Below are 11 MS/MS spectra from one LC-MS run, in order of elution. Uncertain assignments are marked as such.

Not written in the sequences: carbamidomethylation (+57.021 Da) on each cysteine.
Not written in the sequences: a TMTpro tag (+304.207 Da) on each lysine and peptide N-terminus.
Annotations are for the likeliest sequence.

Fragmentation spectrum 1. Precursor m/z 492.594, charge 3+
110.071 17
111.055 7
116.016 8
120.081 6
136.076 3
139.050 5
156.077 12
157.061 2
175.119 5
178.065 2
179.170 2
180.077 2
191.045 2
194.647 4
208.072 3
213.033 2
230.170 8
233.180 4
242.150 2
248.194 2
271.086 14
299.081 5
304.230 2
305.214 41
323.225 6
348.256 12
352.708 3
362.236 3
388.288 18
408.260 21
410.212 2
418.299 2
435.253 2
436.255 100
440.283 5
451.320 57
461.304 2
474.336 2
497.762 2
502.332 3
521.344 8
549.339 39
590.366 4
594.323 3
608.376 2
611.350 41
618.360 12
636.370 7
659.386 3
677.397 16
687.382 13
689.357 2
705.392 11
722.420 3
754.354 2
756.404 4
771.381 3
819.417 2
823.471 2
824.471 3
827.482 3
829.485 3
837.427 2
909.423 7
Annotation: 139.050 int SS(-h2o)-H2O; 157.061 int SS(-h2o); 305.214 whole tag; 408.260 a1; 436.255 b1; 451.320 y1; 521.344 a2; 549.339 b2; 594.323 y2-NH3; 608.376 a3; 611.350 y2; 618.360 b3-H2O; 636.370 b3; 677.397 a4; 687.382 b4-H2O; 705.392 b4; 754.354 y3-NH3; 771.381 y3; 909.423 y5-H2O
Proposed peptide: MLSS(-h2o)CCK
ID confidence: high

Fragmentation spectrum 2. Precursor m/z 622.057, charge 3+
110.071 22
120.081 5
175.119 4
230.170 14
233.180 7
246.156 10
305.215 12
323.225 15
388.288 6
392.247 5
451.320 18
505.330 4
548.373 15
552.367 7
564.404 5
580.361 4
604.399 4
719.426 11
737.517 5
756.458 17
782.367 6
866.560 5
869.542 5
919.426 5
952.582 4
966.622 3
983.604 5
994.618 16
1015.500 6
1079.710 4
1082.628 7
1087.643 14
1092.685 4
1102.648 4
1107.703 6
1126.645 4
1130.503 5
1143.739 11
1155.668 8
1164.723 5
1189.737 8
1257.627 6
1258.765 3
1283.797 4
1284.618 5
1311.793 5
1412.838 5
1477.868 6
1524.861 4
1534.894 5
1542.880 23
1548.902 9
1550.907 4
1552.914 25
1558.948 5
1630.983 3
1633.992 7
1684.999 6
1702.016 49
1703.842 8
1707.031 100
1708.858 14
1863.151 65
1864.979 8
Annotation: 120.081 immonium F; 305.215 whole tag; 451.320 y1; 552.367 y2; 737.517 b1; 756.458 y4; 866.560 b2; 869.542 y5; 966.622 a3; 994.618 b3; 1079.710 a4; 1107.703 b4; 1126.645 y7; 1164.723 b5; 1283.797 a6; 1311.793 b6; 1412.838 b7; 1863.151 p
Proposed peptide: KEQIGFTK selected as M+1
ID confidence: very high

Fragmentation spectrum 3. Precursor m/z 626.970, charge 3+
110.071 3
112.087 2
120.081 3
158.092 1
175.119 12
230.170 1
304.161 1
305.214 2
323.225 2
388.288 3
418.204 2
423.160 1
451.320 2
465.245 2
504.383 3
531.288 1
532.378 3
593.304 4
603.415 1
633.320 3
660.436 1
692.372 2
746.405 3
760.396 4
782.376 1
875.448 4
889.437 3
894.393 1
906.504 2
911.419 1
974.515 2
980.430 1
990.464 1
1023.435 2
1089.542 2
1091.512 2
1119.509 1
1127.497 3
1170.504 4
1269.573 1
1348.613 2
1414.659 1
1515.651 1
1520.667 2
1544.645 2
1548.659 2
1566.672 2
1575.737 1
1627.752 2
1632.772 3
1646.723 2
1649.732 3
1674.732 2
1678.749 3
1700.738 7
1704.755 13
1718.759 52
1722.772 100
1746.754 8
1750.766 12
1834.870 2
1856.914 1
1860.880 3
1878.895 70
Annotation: 112.087 immonium R-NH3; 120.081 immonium F; 158.092 y1-NH3; 175.119 y1; 304.161 y2; 305.214 whole tag; 418.204 y4; 465.245 b1; 531.288 y5; 593.304 b2; 692.372 b3; 760.396 y7; 889.437 y8; 990.464 b5; 1023.435 y9-NH3; 1091.512 a6; 1119.509 b6; 1170.504 y10-NH3; 1269.573 y11-NH3; 1348.613 b8; 1414.659 y12; 1575.737 b11; 1878.895 p
Proposed peptide: CQVFEETQIGGER plus a sodium ion in place of a proton (+21.982 Da), site not determined
ID confidence: moderate

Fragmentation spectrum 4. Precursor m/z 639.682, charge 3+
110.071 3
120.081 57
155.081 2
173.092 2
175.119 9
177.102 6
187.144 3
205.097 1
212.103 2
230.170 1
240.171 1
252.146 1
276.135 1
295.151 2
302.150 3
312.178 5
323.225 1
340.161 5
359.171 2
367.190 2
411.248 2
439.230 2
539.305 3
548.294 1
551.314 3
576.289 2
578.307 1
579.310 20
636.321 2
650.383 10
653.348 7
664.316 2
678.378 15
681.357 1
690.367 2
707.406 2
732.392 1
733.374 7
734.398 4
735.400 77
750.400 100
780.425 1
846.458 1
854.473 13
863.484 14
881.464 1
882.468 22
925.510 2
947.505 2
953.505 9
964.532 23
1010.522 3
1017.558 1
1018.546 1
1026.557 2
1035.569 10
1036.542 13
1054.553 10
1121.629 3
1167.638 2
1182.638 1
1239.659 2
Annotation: 110.071 immonium H; 120.081 immonium F; 155.081 int AT-H2O; 173.092 int AT; 175.119 y1; 177.102 int GF-CO; 205.097 int GF; 212.103 int PN; 276.135 int GFA; 295.151 y2-NH3; 312.178 y2; 340.161 int PNQ; 367.190 y6-NH3(2+); 411.248 y3; 439.230 int PNQV; 539.305 y4; 551.314 a2; 576.289 int PNQVH; 579.310 b2; 636.321 y5-NH3; 650.383 a3; 653.348 y5; 678.378 b3; 707.406 a4; 733.374 y6-NH3; 735.400 b4; 750.400 y6; 846.458 y7-NH3; 854.473 a5; 863.484 y7; 882.468 b5; 925.510 a6; 947.505 y8-NH3; 953.505 b6; 964.532 y8; 1017.558 y9-H2O; 1018.546 y9-NH3; 1026.557 a7; 1035.569 y9; 1036.542 b7-H2O; 1054.553 b7; 1167.638 b8; 1182.638 y10; 1239.659 y11
Proposed peptide: Q(-nh3)YVGFATLPNQVHR
ID confidence: moderate

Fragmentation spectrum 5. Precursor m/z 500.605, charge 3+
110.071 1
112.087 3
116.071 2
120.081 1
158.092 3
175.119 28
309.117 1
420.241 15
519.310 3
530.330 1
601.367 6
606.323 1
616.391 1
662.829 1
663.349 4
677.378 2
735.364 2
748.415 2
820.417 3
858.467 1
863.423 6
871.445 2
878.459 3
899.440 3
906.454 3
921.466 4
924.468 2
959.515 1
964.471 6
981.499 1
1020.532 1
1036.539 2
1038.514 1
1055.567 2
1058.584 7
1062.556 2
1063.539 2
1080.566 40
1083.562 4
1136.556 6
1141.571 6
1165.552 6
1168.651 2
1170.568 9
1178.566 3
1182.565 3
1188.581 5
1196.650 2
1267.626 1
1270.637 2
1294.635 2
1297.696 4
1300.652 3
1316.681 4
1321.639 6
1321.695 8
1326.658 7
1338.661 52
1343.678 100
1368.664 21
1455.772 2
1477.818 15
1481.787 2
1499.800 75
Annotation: 112.087 immonium R-NH3; 158.092 y1-NH3; 175.119 y1; 420.241 b1; 519.310 b2; 530.330 y4; 601.367 y5; 677.378 b4; 735.364 y6-NH3; 748.415 b5; 863.423 y8-NH3; 871.445 a6; 899.440 b6; 964.471 y9-NH3; 981.499 y9; 1055.567 a8; 1062.556 y10-H2O; 1063.539 y10-NH3; 1080.566 y10; 1083.562 b8; 1168.651 a9; 1196.650 b9; 1499.800 p
Proposed peptide: DVTGAEALLER and a sodium ion in place of a proton (+21.982 Da), position not fixed by the fragments
ID confidence: high

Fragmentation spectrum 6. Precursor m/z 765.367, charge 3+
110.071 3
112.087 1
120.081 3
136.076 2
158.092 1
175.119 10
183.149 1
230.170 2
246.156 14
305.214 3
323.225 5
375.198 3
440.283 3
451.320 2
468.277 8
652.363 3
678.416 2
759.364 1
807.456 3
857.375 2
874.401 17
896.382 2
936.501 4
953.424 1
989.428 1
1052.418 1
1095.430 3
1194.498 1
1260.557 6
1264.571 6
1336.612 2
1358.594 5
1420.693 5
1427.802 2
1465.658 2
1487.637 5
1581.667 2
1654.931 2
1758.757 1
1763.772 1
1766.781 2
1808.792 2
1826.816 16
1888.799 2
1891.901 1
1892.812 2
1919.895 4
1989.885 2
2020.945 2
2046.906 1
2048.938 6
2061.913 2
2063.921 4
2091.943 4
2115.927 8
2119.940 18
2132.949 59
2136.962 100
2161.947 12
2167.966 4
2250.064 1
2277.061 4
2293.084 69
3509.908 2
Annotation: 112.087 immonium R-NH3; 120.081 immonium F; 136.076 immonium Y; 158.092 y1-NH3; 175.119 y1; 246.156 y2; 305.214 whole tag; 375.198 y3; 440.283 a1; 468.277 b1; 678.416 b3; 759.364 p-H2O(3+); 807.456 b4; 857.375 y7-NH3; 874.401 y7; 989.428 y8; 1336.612 y11; 1420.693 b9; 1487.637 y12; 1808.792 y15-H2O; 1826.816 y15; 1891.901 a13; 1919.895 b13; 2020.945 a14; 2048.938 b14
Proposed peptide: YPLEEFVTDNQQEEAR with a sodium ion in place of a proton (+21.982 Da); the site is not settled
ID confidence: high

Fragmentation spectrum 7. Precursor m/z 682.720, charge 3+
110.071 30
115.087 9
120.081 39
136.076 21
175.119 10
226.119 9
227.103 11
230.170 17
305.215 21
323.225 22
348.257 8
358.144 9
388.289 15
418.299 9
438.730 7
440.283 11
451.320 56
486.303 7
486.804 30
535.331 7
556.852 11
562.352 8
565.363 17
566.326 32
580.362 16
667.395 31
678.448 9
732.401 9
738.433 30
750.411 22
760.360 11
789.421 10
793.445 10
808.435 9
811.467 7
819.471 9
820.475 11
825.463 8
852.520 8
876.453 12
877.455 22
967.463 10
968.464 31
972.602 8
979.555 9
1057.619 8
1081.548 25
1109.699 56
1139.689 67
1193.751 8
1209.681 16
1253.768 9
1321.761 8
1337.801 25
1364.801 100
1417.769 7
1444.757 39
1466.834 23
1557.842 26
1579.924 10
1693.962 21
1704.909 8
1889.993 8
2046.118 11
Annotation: 120.081 immonium F; 305.215 whole tag; 451.320 y1; 562.352 y2-H2O; 566.326 b2; 580.362 y2; 667.395 y3; 732.401 b4-H2O; 738.433 y4; 750.411 b4; 789.421 b5-H2O; 967.463 b6; 968.464 b6 M+1
Proposed peptide: FNPSGCLLLASEK selected as M+2
ID confidence: very high

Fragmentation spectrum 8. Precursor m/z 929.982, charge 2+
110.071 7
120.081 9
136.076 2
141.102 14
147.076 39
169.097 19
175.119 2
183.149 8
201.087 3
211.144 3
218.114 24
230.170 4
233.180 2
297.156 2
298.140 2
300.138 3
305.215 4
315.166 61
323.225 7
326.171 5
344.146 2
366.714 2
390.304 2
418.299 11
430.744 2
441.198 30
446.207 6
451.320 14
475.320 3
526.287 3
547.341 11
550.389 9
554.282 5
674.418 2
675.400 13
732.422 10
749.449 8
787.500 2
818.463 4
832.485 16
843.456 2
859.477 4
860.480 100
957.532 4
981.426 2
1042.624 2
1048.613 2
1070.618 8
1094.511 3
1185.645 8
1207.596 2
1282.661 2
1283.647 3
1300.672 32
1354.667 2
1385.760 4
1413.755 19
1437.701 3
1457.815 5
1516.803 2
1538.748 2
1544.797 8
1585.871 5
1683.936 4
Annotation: 141.102 int PA-CO; 147.076 y1; 169.097 int PA; 183.149 int PI-CO; 201.087 y2-NH3; 211.144 int PI; 218.114 y2; 297.156 y3-H2O; 298.140 y3-NH3; 300.138 int MPA; 305.215 whole tag; 315.166 y3; 326.171 int PID; 344.146 int IDD; 390.304 a1; 418.299 b1; 441.198 int PIDD; 446.207 y4; 547.341 b2; 554.282 int PIDDL; 675.400 b3; 732.422 b4; 832.485 a5; 843.456 b5-NH3; 860.480 b5; 957.532 b6; 1042.624 a7; 1070.618 b7; 1185.645 b8; 1282.661 b9-H2O; 1283.647 b9-NH3; 1300.672 b9; 1385.760 a10; 1413.755 b10; 1516.803 a11; 1544.797 b11
Proposed peptide: LEQGQPIDDLMPAQ
ID confidence: very high

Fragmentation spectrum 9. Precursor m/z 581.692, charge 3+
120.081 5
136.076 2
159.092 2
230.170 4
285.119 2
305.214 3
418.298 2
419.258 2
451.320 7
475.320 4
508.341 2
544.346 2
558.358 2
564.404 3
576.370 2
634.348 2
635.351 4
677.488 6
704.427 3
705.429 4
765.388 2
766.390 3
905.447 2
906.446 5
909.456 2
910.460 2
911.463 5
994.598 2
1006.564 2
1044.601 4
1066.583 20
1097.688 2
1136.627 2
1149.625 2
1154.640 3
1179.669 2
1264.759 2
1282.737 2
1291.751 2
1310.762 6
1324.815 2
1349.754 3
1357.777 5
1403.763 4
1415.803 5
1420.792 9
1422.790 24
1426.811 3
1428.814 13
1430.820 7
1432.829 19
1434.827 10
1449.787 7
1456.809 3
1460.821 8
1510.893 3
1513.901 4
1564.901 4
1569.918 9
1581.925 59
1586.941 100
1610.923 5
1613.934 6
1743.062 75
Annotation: 305.214 whole tag; 419.258 b1; 451.320 y1; 564.404 y2; 677.488 y3; 1066.583 b7; 1097.688 y7; 1179.669 b8; 1324.815 y9; 1743.062 p
Proposed peptide: NVQGIIDILK with a sodium ion in place of a proton (+21.982 Da) (unlocalised)
ID confidence: low

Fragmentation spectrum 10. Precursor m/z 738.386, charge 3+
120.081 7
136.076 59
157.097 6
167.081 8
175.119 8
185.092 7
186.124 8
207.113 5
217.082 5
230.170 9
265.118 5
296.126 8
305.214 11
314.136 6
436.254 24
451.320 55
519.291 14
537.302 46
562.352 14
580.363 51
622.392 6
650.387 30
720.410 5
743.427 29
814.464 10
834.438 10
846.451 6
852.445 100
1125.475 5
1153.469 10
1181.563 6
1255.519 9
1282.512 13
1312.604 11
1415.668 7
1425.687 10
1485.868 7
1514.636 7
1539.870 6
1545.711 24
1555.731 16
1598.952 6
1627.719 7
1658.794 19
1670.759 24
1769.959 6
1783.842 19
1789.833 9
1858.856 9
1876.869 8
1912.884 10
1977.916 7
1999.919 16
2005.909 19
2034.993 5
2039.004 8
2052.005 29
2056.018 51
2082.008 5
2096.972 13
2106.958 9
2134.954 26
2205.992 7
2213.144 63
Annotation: -
Proposed peptide: no reliable match

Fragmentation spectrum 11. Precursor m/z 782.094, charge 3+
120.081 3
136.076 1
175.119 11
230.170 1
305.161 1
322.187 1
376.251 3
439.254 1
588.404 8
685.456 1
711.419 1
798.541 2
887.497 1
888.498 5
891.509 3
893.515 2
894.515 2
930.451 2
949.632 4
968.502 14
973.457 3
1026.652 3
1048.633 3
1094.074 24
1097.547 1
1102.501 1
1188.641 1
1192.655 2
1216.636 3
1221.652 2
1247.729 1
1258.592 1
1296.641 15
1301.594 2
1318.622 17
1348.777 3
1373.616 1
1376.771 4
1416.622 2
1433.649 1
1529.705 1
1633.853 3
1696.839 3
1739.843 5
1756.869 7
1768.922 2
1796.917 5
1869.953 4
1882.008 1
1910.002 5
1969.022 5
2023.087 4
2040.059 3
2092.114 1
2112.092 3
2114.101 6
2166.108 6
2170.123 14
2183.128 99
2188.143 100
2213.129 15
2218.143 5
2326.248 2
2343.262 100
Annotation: 120.081 immonium F; 136.076 immonium Y; 175.119 y1; 305.161 y2-NH3; 322.187 y2; 376.251 b1; 588.404 b3; 685.456 b4; 711.419 y5; 798.541 b5; 968.502 y7; 1048.633 b7; 1097.547 y8; 1247.729 b9; 1296.641 y10; 1348.777 a10; 1376.771 b10; 1416.622 y11-NH3; 1433.649 y11; 1529.705 y12-NH3; 1633.853 b12; 1739.843 y14-NH3; 1756.869 y14; 1768.922 a13; 1796.917 b13; 1869.953 y15; 1882.008 a14; 1910.002 b14; 1969.022 y16; 2023.087 b15
Proposed peptide: AVLPLLDAQEPCYLLFR and a sodium ion in place of a proton (+21.982 Da), position not fixed by the fragments
ID confidence: high

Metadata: The sample was taken from Rattus norvegicus. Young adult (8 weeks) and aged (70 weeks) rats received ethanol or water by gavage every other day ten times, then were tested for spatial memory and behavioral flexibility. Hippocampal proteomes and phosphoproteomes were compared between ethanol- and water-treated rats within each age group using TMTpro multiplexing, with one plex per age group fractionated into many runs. Sample conditions: material: hippocampus; time: young adult (8 weeks old at start); tmt mix: ethanol gavage and water gavage rats; fraction: 14. The protease here was trypsin. Acquired on Q Exactive HF.